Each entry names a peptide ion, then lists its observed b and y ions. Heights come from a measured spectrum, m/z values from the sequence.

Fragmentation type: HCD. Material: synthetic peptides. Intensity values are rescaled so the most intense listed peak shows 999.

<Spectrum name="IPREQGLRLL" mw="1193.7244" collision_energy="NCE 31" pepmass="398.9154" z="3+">
<Mz>132.102 245.186 341.188 401.287 475.780 492.801 514.371 532.322 541.327 571.393 681.368 699.451 828.494</Mz>
<I>12 12 4 14 14 46 11 16 999 41 19 23 47</I>
<ann>"y1" "y2" "b6 2+" "y3" "b8 2+" "y8 2+" "y4" "b9 2+" "y9 2+" "y5" "b6" "y6" "y7"</ann>
</Spectrum>

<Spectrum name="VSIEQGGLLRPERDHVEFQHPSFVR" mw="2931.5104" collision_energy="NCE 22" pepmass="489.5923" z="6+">
<Mz>175.119 187.108 300.192 303.174 371.703 415.884 421.256 429.234 508.288 509.267 557.293 563.301 573.788 605.341 614.314 623.322 671.336 731.047</Mz>
<I>26 820 59 999 31 93 65 219 128 127 52 106 78 271 66 149 39 40</I>
<ann>"y1" "b2" "b3" "y5 2+" "y6 2+" "y10 3+" "y3" "b4" "y4" "y8 2+" "b5" "b15 3+" "y9 2+" "y5" "b6" "y10 2+" "b7" "b19 3+"</ann>
</Spectrum>

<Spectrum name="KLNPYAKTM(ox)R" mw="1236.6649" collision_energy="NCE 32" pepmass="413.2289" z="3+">
<Mz>175.119 212.105 242.186 276.152 311.671 322.154 356.229 393.202 423.202 441.729 453.282 498.750 551.297 555.292 616.345 622.334 687.382 785.397 882.450</Mz>
<I>313 97 54 82 86 91 286 169 553 999 284 235 385 111 58 659 98 252 287</I>
<ann>"y1" "y3 2+" "b2" "y4 2+" "y5 2+" "y2" "b3" "y6 2+" "y3" "y7 2+" "b4" "y8 2+" "y4" "y9 2+" "b5" "y5" "b6" "y6" "y7"</ann>
</Spectrum>

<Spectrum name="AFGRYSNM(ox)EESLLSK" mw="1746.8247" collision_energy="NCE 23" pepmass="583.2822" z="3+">
<Mz>147.113 219.113 234.145 276.134 347.229 398.690 432.235 460.313 472.208 476.736 533.758 536.729 547.345 577.274 595.299 601.251 644.767 676.388 682.331 701.309 736.856 757.851 765.367 796.374 805.430 838.901 943.409 952.466</Mz>
<I>26 113 103 6 49 33 10 27 121 98 20 79 139 124 17 40 10 165 36 8 6 40 999 102 180 156 21 28</I>
<ann>"y1" "b2" "y2" "b3" "y3" "b7 2+" "b4" "y4" "b8 2+" "y8 2+" "y9 2+" "b9 2+" "y5" "y10 2+" "b5" "b10 2+" "b11 2+" "y6" "b6" "b12 2+" "y12 2+" "b13 2+" "y13 2+" "b7" "y7" "y14 2+" "b8" "y8"</ann>
</Spectrum>

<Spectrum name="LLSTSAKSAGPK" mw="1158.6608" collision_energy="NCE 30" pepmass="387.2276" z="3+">
<Mz>147.113 227.175 244.166 294.179 301.187 329.698 372.224 373.214 423.738 458.759 459.256 467.254 523.796 587.351 658.388 745.420 846.468 933.500</Mz>
<I>50 96 81 24 110 53 78 395 387 57 311 999 325 277 297 683 189 108</I>
<ann>"y1" "b2" "y2" "y6 2+" "y3" "y7 2+" "y4" "y8 2+" "y9 2+" "b10 2+" "y5" "y10 2+" "y11 2+" "y6" "y7" "y8" "y9" "y10"</ann>
</Spectrum>

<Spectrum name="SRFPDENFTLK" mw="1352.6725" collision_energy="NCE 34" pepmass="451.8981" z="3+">
<Mz>147.113 196.108 244.140 260.197 302.148 361.245 391.209 508.313 603.289 604.291 622.356 732.331 751.398 846.374 866.425 963.478</Mz>
<I>508 16 586 326 23 329 999 269 837 223 199 222 91 148 49 16</I>
<ann>"y1" "b3 2+" "b2" "y2" "b5 2+" "y3" "b3" "y4" "b5" "b10 2+" "y5" "b6" "y6" "b7" "y7" "y8"</ann>
</Spectrum>

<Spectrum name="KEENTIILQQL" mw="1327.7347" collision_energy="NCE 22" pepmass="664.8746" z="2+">
<Mz>132.102 260.160 358.185 387.187 388.219 414.727 471.269 501.230 501.303 535.298 599.327 602.278 614.387 715.362 727.471 828.446 941.530 1069.589 1071.604 1197.647</Mz>
<I>29 673 18 23 304 98 195 21 358 206 481 68 287 553 38 999 687 709 6 43</I>
<ann>"y1" "y2" "b6 2+" "b3" "y3" "b7 2+" "b8 2+" "b4" "y4" "b9 2+" "b10 2+" "b5" "y5" "b6" "y6" "b7" "b8" "b9" "y9" "b10"</ann>
</Spectrum>

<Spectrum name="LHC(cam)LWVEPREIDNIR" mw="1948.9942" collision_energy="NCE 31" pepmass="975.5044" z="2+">
<Mz>175.119 251.150 288.203 402.246 411.181 506.780 517.273 524.265 630.357 710.344 713.875 759.400 770.418 809.413 831.906 850.433 888.448 918.962 938.455 1012.553 1141.596 1240.664 1320.652 1426.744 1548.763 1662.806 1775.890</Mz>
<I>330 369 58 999 327 111 44 162 133 124 40 41 65 154 25 120 39 89 326 491 30 43 45 26 433 32 54</I>
<ann>"y1" "b2" "y2" "y3" "b3" "y8 2+" "y4" "b4" "y5" "b5" "y11 2+" "y6" "y12 2+" "b6" "b13 2+" "y13 2+" "b14 2+" "y14 2+" "b7" "y8" "y9" "y10" "b10" "y11" "b12" "b13" "b14"</ann>
</Spectrum>

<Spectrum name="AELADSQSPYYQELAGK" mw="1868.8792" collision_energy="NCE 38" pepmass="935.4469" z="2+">
<Mz>147.113 201.087 204.134 275.171 314.171 385.208 388.255 500.235 517.298 534.772 587.267 645.357 808.420 971.483 1068.536 1155.568 1370.659</Mz>
<I>79 999 279 266 401 51 175 41 161 17 36 131 165 43 278 141 35</I>
<ann>"y1" "b2" "y2" "y3" "b3" "b4" "y4" "b5" "y5" "y9 2+" "b6" "y6" "y7" "y8" "y9" "y10" "y12"</ann>
</Spectrum>

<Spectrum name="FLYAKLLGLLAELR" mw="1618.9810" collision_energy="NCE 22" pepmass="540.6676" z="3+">
<Mz>244.645 261.160 288.203 301.187 357.729 417.246 424.223 453.776 488.283 495.260 510.318 563.371 566.860 598.890 601.367 602.379 680.422 736.439 736.964 771.472 849.523 906.545 1019.629</Mz>
<I>27 245 39 70 13 86 27 18 501 12 74 32 67 110 132 54 999 21 73 45 22 67 172</I>
<ann>"y4 2+" "b2" "y2" "y5 2+" "y6 2+" "y3" "b3" "b8 2+" "y4" "b4" "b9 2+" "y10 2+" "b10 2+" "y11 2+" "y5" "b11 2+" "y12 2+" "b6" "y13 2+" "y7" "b7" "b8" "b9"</ann>
</Spectrum>

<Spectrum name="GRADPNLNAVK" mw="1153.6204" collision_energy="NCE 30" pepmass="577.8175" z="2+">
<Mz>147.113 214.130 246.181 285.167 306.148 317.218 362.690 378.224 400.194 419.712 431.261 455.230 504.765 544.345 611.290 724.374 755.441 838.417 870.468 909.454 941.505 1008.522</Mz>
<I>447 52 256 38 33 117 201 12 999 457 108 647 38 34 213 280 625 245 29 736 62 476</I>
<ann>"y1" "b2" "y2" "b3" "b6 2+" "y3" "b7 2+" "y7 2+" "b4" "b8 2+" "y4" "b9 2+" "b10 2+" "y5" "b6" "b7" "y7" "b8" "y8" "b9" "y9" "b10"</ann>
</Spectrum>

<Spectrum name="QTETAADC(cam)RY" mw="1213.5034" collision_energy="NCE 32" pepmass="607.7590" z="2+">
<Mz>182.081 230.114 338.182 342.642 359.156 378.161 460.204 498.213 517.222 613.240 684.277 755.314 856.362 985.404 1086.452</Mz>
<I>23 113 29 8 41 16 10 999 115 376 773 664 562 477 126</I>
<ann>"y1" "b2" "y2" "y5 2+" "b3" "y6 2+" "b4" "y3" "b9 2+" "y4" "y5" "y6" "y7" "y8" "y9"</ann>
</Spectrum>

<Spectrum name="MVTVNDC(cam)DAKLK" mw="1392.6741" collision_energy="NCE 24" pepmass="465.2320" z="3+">
<Mz>147.113 230.168 231.116 260.197 332.164 367.697 388.292 425.210 459.329 482.232 531.766 574.356 582.290 631.824 734.387 849.413 963.456 1062.525</Mz>
<I>31 7 163 35 19 24 9 9 24 170 152 29 999 316 47 54 235 22</I>
<ann>"y1" "y4 2+" "b2" "y2" "b3" "y6 2+" "y3" "y7 2+" "y4" "y8 2+" "y9 2+" "y5" "y10 2+" "y11 2+" "y6" "y7" "y8" "y9"</ann>
</Spectrum>

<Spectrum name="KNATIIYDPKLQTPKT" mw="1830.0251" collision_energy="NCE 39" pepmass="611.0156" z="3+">
<Mz>120.066 243.145 248.160 314.182 345.213 408.253 415.230 446.261 456.779 514.293 528.314 574.320 641.398 652.366 687.404 804.461 815.499 912.551 919.488 1016.541 1027.578 1190.642 1303.726</Mz>
<I>205 262 438 230 999 153 207 414 596 42 771 146 455 52 483 126 269 598 453 50 77 119 43</I>
<ann>"y1" "b2" "y2" "b3" "y3" "y7 2+" "b4" "y4" "y8 2+" "y9 2+" "b5" "y5" "b6" "y11 2+" "y6" "b7" "y7" "y8" "b8" "b9" "y9" "y10" "y11"</ann>
</Spectrum>